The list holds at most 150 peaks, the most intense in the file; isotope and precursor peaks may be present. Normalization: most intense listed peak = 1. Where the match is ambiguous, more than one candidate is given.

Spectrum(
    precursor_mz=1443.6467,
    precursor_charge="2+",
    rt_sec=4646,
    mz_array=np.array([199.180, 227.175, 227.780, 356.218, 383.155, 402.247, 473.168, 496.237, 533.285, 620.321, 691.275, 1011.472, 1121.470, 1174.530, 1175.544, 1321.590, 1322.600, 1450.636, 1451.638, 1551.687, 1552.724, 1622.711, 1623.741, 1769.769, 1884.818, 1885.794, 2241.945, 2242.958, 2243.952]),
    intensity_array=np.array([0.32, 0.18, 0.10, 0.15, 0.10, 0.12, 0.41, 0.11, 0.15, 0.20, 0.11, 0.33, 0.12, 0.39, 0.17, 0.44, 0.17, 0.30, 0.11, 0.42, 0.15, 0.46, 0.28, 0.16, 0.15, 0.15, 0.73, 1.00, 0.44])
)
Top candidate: LIETSTPMEDFATEFYNNYSMQVR
Estimated confidence: very strong, 99%
Formula: C127H188N30O43S2 | Calculated monoisotopic mass: 2885.2888 Da | Precursor error: -3.4 ppm | Share of listed intensity explained: 87% | Backbone bonds with an ion: 14 of 23 | Organism: Saccharomyces cerevisiae | Order not shown by the fragments: T4-T6, P7-E9, N17-Y19, Q22-R24
Peak labels: {"402.247": "y3 +QVR", "533.285": "y4 +M", "620.321": "y5 +S", "1011.472": "y8 +NNY", "1174.530": "y9 +Y", "1321.590": "y10 +F", "1450.636": "y11 +E", "1551.687": "y12 +T", "1622.711": "y13 +A", "1769.769": "y14 +F", "1884.818": "y15 +D", "2241.945": "y18 +PME", "1121.470": "y18^2", "227.175": "b2 +LI", "356.218": "b3 +E", "199.180": "a2", "473.168": "int(PMED)", "691.275": "int(PMEDFA)", "1322.600": "y10 isotope", "1451.638": "y11 isotope", "2242.958": "y18 isotope", "2243.952": "y18 2nd isotope"}

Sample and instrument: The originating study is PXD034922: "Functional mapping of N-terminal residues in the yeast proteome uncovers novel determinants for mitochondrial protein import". The sample comes from Saccharomyces cerevisiae. The study tests whether N-terminal acetyltransferases NatA, NatB and NatC bind translating ribosomes that make specific sets of proteins, especially mitochondrial precursors for NatC. Protein A-tagged catalytic subunits (Ard1p, Nat3p, Mak3p) were immunoprecipitated by selective translating ribosome affinity purification, with an untagged strain as control. Co-purified proteins were identified by label-free LC-MS/MS in two independent experiments. The sample: strain: BY4741; material: cells; genotype: ARD1-protein A tagged; treatment: bait Ard1p (NatA); extract: IgG affinity purification of translating ribosomes (sel-TRAP). Proteolytic enzyme: trypsin. Data were collected with HCD fragmentation on Q Exactive.